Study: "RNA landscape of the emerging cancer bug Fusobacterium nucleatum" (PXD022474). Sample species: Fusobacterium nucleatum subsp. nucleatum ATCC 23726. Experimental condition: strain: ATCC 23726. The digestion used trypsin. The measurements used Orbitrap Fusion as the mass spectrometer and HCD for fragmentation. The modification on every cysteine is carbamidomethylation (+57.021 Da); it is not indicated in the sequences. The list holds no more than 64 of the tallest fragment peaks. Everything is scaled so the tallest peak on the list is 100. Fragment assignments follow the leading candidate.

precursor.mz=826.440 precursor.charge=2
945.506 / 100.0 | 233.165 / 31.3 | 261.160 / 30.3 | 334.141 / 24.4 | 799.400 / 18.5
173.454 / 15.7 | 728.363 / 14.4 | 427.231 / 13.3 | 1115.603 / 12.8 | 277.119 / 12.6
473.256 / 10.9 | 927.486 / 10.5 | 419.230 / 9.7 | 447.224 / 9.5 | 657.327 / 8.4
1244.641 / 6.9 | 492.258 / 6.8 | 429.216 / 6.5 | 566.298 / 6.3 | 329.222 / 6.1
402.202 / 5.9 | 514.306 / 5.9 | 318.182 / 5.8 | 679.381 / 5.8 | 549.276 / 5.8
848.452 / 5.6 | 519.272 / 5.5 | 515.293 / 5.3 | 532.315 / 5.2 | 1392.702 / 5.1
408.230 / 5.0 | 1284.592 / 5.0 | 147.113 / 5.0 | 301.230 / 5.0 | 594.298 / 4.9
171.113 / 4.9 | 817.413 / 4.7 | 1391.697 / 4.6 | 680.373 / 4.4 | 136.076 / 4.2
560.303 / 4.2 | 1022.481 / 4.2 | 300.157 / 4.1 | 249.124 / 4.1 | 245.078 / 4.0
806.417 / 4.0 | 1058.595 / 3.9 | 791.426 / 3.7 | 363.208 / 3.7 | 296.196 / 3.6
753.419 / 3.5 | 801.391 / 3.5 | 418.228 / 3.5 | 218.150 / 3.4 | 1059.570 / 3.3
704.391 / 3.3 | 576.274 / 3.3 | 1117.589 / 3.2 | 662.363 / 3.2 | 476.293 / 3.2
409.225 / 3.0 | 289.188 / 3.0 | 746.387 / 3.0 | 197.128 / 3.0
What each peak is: 147.113 (y1 +K), 218.150 (y2 +A), 289.188 (y3 +A), 418.228 (y4 +E), 519.272 (y5 +T), 704.391 (y7 +GK), 791.426 (y8 +S), 848.452 (y9 +G), 945.506 (y10 +P), 473.256 (y10++), 1058.595 (y11 +L), 1115.603 (y12 +G), 1244.641 (y13 +E), 1391.697 (y14 +F), 261.160 (b2 +FL), 408.230 (b3 +F), 594.298 (b5 +EG), 927.486 (y10-H2O), 576.274 (b5-H2O), 233.165 (a2), 566.298 (a5), 171.113 (int(GL)), 249.124 (int(FE-CO)), 277.119 (int(FE)), 300.157 (int(EGL)), 334.141 (int(FEG)), 427.231 (int(PGSGK)), 447.224 (int(LFEG)), 1392.702 (y14 isotope)
First choice: FLFEGLPGSGKTEAAK
Confidence in the match: confident
Modifications: none
Intensity explained: 63%
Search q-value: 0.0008
Observed mass: 1650.865 Da
Stretches of unproven order: F1-L2, G10-K11